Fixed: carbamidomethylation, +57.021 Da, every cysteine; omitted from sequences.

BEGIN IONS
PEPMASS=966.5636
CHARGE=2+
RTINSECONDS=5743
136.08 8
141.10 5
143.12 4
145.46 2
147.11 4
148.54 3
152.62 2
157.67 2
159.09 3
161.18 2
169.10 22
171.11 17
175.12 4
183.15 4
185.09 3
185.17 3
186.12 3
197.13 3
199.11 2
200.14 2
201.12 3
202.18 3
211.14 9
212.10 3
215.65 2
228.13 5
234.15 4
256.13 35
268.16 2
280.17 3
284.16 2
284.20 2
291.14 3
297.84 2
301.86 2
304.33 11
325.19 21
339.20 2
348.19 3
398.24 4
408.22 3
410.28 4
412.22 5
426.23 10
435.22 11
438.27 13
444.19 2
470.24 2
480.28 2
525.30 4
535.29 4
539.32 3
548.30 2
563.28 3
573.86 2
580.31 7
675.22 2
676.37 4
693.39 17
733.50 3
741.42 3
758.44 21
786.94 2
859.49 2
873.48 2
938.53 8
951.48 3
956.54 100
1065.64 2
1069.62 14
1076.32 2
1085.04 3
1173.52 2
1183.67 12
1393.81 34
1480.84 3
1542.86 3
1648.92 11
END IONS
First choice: GLIPASPLNIPTPLLSNSK
Probability correct: 99%
Modifications: none | Formula: C88H150N22O26 | Error: +1.8 ppm | Matched intensity: 74% | Bonds covered: 14 of 18 | Observed mass: 1931.113 Da
Ions assigned:
- 141.10: internal-PA-CO
- 143.12: a2
- 147.11: y1
- 169.10: internal-PA
- 171.11: b2
- 183.15: internal-IP-CO
- 185.09: internal-SP
- 199.11: internal-PT
- 200.14: internal-LN-CO
- 201.12: internal-LS
- 211.14: internal-IP
- 228.13: internal-LN
- 234.15: y2
- 256.13: internal-PAS
- 284.20: b3
- 325.19: internal-PLN
- 348.19: y3
- 412.22: internal-SPLN
- 426.23: internal-NIPT
- 435.22: y4
- 438.27: internal-PLNI
- 525.30: internal-PLLSN
- 539.32: b6
- 548.30: y5
- 580.31: internal-PASPLN
- 741.42: y7-NH3
- 758.44: y7
- 859.49: y8
- 938.53: y9-H2O
- 956.54: y9
- 1069.62: y10
- 1183.67: y11
- 1393.81: y13
- 1480.84: y14
- 1648.92: y16

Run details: The peptides result from digestion with trypsin. The measurements were made on Q Exactive.